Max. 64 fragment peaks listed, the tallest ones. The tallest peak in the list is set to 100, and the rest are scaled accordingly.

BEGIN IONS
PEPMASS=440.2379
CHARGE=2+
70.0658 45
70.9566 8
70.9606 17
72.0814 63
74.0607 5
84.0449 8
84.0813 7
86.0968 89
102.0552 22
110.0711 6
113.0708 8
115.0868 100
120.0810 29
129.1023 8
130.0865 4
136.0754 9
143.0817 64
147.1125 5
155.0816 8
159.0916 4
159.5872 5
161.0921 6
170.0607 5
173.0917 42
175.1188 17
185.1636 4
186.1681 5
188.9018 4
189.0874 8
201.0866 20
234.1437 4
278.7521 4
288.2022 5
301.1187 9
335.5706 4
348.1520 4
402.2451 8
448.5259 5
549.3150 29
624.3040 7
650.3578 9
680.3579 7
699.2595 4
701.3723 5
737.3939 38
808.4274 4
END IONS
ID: AASTFNIR - very strong
Formula: C38H62N12O12
Theoretical neutral mass: 878.4610 Da
Backbone bonds with an ion: 7 of 7
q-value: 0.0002
From protein: Seizure 6-like protein (SEZ6L, Q9BYH1)
Location: 551-558
Peak assignments:
a2	115.0868
imm L/I	86.0968
b2	143.0817
y6	737.3939
y4	549.3150
imm F	120.0810
y1	175.1188
y5	650.3578
y3	402.2451
int(ST)	189.0874
int(ST-CO)	161.0921
imm T	74.0607
y2	288.2022
y7	808.4274

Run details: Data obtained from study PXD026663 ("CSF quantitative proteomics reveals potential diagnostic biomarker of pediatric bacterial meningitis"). The biological source of the sample is Homo sapiens. Cleaved with trypsin. Instrument used: Q Exactive. Charge deconvolution was applied to those fragments whose charge was readable.